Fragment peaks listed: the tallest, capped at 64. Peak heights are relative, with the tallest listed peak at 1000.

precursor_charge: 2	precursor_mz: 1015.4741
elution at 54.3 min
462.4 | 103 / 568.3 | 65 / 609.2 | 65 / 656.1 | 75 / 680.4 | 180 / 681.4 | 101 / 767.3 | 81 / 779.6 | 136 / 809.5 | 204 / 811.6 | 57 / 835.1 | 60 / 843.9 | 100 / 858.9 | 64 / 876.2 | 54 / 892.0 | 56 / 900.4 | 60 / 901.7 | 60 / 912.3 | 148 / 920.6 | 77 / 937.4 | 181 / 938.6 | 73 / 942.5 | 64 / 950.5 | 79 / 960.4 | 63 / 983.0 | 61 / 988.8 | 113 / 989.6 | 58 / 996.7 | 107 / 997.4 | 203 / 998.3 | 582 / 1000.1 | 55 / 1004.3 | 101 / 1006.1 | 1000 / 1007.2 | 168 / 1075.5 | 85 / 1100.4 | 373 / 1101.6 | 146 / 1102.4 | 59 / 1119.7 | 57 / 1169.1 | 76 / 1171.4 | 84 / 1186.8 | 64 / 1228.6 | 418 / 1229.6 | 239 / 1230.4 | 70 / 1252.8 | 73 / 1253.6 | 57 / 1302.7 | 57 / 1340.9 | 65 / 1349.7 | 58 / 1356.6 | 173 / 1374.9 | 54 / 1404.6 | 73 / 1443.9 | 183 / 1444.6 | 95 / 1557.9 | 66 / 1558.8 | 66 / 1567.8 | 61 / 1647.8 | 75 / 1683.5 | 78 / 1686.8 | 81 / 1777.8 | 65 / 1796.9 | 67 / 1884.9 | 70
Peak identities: 1006.1: precursor-H2O^2; 1228.6: y11; 1100.4: y9; 1229.6: y11 M+1; 809.5: y7; 1443.9: y13; 937.4: y8; 680.4: y6; 1356.6: y12; 912.3: b9-NH3; 1101.6: y9 M+1; 779.6: y14^2; 462.4: y4; 681.4: y6 M+1; 843.9: y15^2; 1075.5: b10-NH3; 1171.4: y10; 1686.8: y15; 656.1: b6-NH3; 938.6: y8 M+1; 1777.8: b16-H2O; 568.3: b5-H2O; 609.2: y5; 1567.8: b14; 900.4: y16^2; 1349.7: b12
Sequence: QTIENSQGAYQEAFDISK isolated at M+1 [favoured, 70%]; else Q(deam)TIENSQGAYQEAFDISK [outside chance, 20%]
Either deamidation, or the instrument picked a heavier isotope.
Source protein: 14-3-3 protein theta (Ywhaq, P68254)
Organism: Mus musculus

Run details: This sample is of Mus musculus origin. Experimental condition: material: brain cortex; time: embryonic day 18. Proteins were digested with trypsin. Instrument: Orbitrap Exploris 480; fragmentation: CID. Fragments were measured at unit resolution, so match them within 0.5 m/z.